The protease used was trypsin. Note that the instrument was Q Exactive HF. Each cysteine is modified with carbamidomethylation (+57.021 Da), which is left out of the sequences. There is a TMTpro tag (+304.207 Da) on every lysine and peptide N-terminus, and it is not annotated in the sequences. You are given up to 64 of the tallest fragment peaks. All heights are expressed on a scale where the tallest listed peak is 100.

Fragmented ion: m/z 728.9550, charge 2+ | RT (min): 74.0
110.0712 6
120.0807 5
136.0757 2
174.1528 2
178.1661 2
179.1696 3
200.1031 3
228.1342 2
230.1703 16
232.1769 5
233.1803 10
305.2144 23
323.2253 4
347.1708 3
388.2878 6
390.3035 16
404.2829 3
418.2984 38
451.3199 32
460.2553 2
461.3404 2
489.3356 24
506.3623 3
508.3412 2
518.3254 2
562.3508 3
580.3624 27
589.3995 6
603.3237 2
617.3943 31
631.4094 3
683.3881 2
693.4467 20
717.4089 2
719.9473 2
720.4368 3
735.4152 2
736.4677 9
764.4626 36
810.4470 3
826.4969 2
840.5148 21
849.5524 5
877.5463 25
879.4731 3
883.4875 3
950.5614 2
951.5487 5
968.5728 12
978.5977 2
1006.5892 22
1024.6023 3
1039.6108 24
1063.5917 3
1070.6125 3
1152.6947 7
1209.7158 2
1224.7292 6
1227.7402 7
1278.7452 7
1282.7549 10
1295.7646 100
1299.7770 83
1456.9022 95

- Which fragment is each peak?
  y1 +K 451.32
y2 +E 580.36
y3 +I 693.45
y4 +F 840.51
y5 +Q 968.57
y6 +A 1039.61
b1 +L 418.30
b2 +A 489.34
b3 +Q 617.39
b4 +F 764.46
b5 +I 877.55
b6 +E 1006.59
y2-H2O 562.35
y5-H2O 950.56
y5-NH3 951.55
a1 390.30
a2 461.34
a3 589.40
a4 736.47
a5 849.55
a6 978.60
p-H2O++ 719.95
p-NH3++ 720.44
p 1456.90
AQ internal 200.10
AQF internal 347.17
AQFI internal 460.26
F immonium 120.08
whole tag 305.21

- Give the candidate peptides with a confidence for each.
  LAQFIEK
Match confidence: 99%
Also possible: none found

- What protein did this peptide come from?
  4a-hydroxytetrahydrobiopterin dehydratase (rCG_24178, A6KAP8), residues 92 to 98; number of other genes with the same peptide: 1.

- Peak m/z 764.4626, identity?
  That peak, m/z 764.4626, is b4: the first 4 residues (LAQF), charge 1+.